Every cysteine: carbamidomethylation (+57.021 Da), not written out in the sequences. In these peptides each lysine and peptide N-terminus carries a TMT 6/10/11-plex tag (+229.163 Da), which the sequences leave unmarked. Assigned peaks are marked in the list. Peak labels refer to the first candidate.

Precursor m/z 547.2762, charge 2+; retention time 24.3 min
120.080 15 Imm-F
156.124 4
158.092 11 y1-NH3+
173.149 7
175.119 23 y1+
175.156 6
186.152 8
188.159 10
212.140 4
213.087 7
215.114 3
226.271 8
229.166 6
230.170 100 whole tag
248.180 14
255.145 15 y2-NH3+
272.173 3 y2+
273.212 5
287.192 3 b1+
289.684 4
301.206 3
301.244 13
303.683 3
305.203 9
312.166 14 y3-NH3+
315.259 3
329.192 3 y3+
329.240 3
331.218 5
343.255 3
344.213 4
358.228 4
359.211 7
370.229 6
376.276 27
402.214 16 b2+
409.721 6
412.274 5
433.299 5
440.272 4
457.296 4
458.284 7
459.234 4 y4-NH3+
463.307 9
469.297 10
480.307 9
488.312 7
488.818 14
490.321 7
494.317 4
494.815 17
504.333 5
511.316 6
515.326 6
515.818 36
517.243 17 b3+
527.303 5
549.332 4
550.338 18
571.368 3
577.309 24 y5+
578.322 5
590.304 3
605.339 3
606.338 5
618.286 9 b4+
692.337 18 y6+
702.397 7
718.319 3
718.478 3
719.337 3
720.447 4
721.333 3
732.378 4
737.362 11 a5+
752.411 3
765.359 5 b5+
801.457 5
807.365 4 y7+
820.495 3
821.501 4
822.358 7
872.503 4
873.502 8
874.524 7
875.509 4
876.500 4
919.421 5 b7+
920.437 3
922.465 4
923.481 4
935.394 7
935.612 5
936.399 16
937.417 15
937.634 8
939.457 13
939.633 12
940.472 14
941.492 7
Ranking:
  GN(deam)DTFGPR (confidence 0.99)
Elemental formula: C44[13C]4H73N12[15N]O16
Theoretical neutral mass: 1092.5403 Da
Precursor mass error: -2.2 ppm
Explained intensity: 34%
Backbone bonds with an ion: 7 of 7
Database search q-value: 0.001
Taxon: Homo sapiens
Order not shown by the fragments: none

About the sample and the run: Sample organism: Homo sapiens. The sample: strain: SaOS-2; material: osteosarcoma cells; tmt mix: MST4 overexpression and empty vector control, three replicates each. The protease here was trypsin. Instrument: Orbitrap Fusion (fragmentation by HCD).